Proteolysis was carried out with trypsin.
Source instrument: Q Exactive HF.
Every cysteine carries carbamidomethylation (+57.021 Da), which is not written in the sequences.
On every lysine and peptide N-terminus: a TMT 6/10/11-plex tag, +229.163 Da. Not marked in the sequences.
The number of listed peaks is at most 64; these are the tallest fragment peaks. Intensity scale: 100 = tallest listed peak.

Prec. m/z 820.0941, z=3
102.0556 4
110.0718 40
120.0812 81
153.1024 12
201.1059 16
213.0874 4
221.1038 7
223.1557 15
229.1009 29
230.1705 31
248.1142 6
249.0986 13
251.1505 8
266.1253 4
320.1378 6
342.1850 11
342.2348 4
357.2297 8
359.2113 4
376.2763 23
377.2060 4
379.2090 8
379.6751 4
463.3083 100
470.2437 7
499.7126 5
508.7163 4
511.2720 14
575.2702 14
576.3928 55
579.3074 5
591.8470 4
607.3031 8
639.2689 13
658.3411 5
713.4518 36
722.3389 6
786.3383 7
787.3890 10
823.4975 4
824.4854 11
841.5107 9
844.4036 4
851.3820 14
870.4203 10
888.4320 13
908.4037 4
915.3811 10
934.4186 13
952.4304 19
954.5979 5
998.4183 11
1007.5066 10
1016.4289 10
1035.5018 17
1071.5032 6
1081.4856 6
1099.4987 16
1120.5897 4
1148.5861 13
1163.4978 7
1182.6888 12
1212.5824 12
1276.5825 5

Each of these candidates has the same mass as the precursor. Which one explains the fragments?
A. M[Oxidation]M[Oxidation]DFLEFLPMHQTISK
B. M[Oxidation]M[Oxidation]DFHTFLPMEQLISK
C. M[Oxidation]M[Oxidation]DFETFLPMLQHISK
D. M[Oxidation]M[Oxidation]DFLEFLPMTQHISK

Option C: M[Oxidation]M[Oxidation]DFETFLPMLQHISK. The counts of b and y ions that match are 6 for A, 6 for B, 16 for C and 9 for D.

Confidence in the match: very strong, 99%
Explained peaks: {"y2": 463.3083, "imm(F)": 120.0812, "y3": 576.3928, "imm(H)": 110.0718, "y4": 713.4518, "whole tag": 230.1705, "int PM": 229.1009, "y1": 376.2763, "b6-CH4SO": 952.4304, "b7-CH4SO": 1099.4987, "int PM-CO": 201.1059, "y2-H2O++": 223.1557, "b3-CH4SO": 575.2702, "b5-CH4SO": 851.3820, "b3": 639.2689, "y8": 1182.6888, "b8-CH4SO": 1212.5824, "y5-NH3": 824.4854, "int LPM": 342.1850, "b6-H2O": 998.4183, "b6": 1016.4289, "b5": 915.3811, "y5": 841.5107, "int PMLQH": 607.3031, "int HI": 251.1505, "int LQH": 379.2090, "y4++": 357.2297, "int PMLQ": 470.2437, "b7": 1163.4978, "b4": 786.3383, "b4-CH4SO": 722.3389, "y6": 954.5979, "b8": 1276.5825, "y8++": 591.8470, "y5-H2O": 823.4975, "int QH": 266.1253, "b1": 377.2060, "imm(E)": 102.0556}